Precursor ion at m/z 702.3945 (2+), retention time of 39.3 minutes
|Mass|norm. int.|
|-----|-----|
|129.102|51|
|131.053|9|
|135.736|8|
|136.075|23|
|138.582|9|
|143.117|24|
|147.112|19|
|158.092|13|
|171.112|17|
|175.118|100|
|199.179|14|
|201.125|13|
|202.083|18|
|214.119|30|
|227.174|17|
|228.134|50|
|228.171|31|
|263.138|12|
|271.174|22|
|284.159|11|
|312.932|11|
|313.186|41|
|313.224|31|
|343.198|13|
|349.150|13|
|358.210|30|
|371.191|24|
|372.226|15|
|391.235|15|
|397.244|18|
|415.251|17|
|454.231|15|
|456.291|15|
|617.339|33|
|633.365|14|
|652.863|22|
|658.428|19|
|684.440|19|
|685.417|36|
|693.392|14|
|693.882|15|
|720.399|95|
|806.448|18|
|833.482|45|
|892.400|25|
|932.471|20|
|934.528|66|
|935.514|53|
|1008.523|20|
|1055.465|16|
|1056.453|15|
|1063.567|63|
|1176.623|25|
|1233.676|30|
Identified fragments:
147.112  y1 +K
633.365  y6
720.399  y7 +S
833.482  y8 +I
934.528  y9 +T
1063.567  y10 +E
1233.676  y12 +GL
617.339  y12 2+
652.863  y13 2+ +A
171.112  b2 +VA
228.134  b3 +G
129.102  y1-H2O
143.117  a2
693.392  precursor-H2O 2+
693.882  precursor-NH3 2+
371.191  int AGLE
Peptide candidates: {"VAGLETISTATGRK": "99%"}
Mods: none
Elemental formula: C59H106N18O21
Calculated mass: 1402.7780 Da
Mass error: -2.5 ppm
Share of listed intensity explained: 41%
Backbone bonds with an ion: 9 of 13
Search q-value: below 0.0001
Protein's organism: Homo sapiens
Residues the ladder does not order: T9-R13

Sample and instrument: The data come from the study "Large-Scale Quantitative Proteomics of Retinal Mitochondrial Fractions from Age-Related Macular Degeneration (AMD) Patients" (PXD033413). Species: Homo sapiens. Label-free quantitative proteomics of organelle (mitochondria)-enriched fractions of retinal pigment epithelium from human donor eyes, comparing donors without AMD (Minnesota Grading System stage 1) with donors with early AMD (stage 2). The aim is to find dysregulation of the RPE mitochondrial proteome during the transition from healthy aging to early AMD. Recorded for this sample: material: retinal pigment epithelium, organelle-enriched fraction; clinical group: early AMD (Minnesota Grading System stage 2). Digest: trypsin. MS instrument: Orbitrap Fusion Lumos.